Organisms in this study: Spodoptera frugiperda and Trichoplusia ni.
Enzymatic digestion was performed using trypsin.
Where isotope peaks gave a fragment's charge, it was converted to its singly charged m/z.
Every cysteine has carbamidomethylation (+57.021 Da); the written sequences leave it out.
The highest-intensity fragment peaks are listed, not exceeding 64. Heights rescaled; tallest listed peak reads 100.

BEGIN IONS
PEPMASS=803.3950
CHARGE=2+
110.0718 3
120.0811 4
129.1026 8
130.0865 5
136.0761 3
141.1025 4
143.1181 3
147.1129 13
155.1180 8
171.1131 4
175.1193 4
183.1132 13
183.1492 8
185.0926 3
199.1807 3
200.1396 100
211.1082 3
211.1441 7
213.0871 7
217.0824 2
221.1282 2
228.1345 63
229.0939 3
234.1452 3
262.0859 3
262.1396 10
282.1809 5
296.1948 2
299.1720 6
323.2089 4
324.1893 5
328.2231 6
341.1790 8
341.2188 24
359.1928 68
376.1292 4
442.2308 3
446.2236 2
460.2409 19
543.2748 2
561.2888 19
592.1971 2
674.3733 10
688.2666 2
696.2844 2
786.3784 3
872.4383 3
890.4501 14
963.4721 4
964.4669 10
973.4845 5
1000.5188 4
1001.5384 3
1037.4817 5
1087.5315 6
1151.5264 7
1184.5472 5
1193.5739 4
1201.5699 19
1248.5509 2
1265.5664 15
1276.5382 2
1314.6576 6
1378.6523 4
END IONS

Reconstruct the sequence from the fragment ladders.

With m/z 803.3950 and charge 2+, the precursor has a neutral mass of 1604.775 Da.

y series (read from the C-terminus; start 19.018, water plus a proton):
y1 147.1129: +128.0951 = K
y2 262.1396: +115.0267 = D
y3 359.1928: +97.0532 = P
y4 460.2409: +101.0481 = T
y5 561.2888: +101.0479 = T
y6 674.3733: +113.0845 = L/I
y8 890.4501: +216.0768 = tentatively D + T, or E + S, order unknown
y9 1037.4817: +147.0316 = M(+15.99)
y10 1151.5264: +114.0447 = N
y11 1265.5664: +114.0400 = N
y12 1378.6523: +113.0859 = L/I
MH+ exceeds the last y ion by 227.13, corresponding to tentatively A + R, or L/I + N, or Q + V, order unknown

b ions read from the N-terminal end; the starting point is a proton (1.007):
b2 228.1345: +227.1272 = tentatively A + R, or L/I + N, or Q + V, order unknown
b3 341.2188: +113.0843 = L/I

Together the steps give (227.1272 Da)LNNM[+15.9949](216.0768 Da)LTTPDK, with each open stretch written as its mass. Read L as L or I.

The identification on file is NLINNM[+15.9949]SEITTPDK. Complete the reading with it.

- NL: calculated 227.127, observed 227.1272
- SE: calculated 216.075, observed 216.0768
Whole peptide: calculated 1604.772 Da, measured 1604.775.

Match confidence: high
Peak annotations:
129.1026  y1-H2O
130.0865  y1-NH3
147.1129  y1
185.0926  int. PD-CO
200.1396  a2
211.1082  b2-NH3
213.0871  int. PD
217.0824  int. SE
228.1345  b2
229.0939  int. NN
262.0859  int. NM[+15.9949]
262.1396  y2
323.2089  b3-H2O
324.1893  b3-NH3
341.1790  y3-H2O
341.2188  b3
359.1928  y3
376.1292  int. NNM[+15.9949]
442.2308  y4-H2O
460.2409  y4
543.2748  y5-H2O
561.2888  y5
674.3733  y6
872.4383  y8-H2O
890.4501  y8
973.4845  y9-CH4SO
1037.4817  y9
1087.5315  y10-CH4SO
1151.5264  y10
1201.5699  y11-CH4SO
1248.5509  y11-NH3
1265.5664  y11
1314.6576  y12-CH4SO
1378.6523  y12